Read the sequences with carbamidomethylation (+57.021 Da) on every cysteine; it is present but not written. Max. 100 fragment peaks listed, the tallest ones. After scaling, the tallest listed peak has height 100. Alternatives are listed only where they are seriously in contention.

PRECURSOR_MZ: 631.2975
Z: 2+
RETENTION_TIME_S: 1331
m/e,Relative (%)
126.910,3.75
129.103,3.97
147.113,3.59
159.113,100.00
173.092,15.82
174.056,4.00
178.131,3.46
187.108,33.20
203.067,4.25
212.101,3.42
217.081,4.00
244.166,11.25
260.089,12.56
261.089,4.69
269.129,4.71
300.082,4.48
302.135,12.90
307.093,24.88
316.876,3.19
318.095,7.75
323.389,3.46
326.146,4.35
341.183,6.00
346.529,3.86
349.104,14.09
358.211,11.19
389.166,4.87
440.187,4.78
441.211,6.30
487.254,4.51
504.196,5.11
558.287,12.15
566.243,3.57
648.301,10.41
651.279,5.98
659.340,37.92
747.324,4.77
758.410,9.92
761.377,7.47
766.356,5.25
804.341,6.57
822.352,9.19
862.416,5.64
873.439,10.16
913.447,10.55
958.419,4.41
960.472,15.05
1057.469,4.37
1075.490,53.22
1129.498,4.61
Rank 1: SVDSDVTAENPK
Probability correct: 0.99
Other contenders: none found
Modified residues: none; Precursor mass error: -2.3 ppm; Cleavages seen: 10 of 11; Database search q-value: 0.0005; Protein: DNA, SC012 (AO090012000809, Q2UBZ1); Protein's organism: Aspergillus oryzae; Precursor neutral mass: 1260.580 Da
Peak labels: 129.103 [y1-H2O]; 147.113 [y1]; 159.113 [a2]; 173.092 [internal TA]; 187.108 [b2]; 203.067 [internal DS]; 244.166 [y2]; 300.082 [internal DSD-H2O]; 302.135 [b3]; 318.095 [internal DSD]; 341.183 [y3-NH3]; 358.211 [y3]; 389.166 [b4]; 487.254 [y4]; 504.196 [b5]; 558.287 [y5]; 659.340 [y6]; 758.410 [y7]; 873.439 [y8]; 960.472 [y9]; 1057.469 [y10-H2O]; 1075.490 [y10]

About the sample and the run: The study covers Lathyrus oleraceus and Aspergillus oryzae RIB40. Recorded for this sample: material: aqueous extract of colonized pea; time: 7 days; medium: whole yellow pea (solid-state fermentation). Protease for the digest: trypsin. The mass spectrometer used for acquisition was Orbitrap Exploris 480.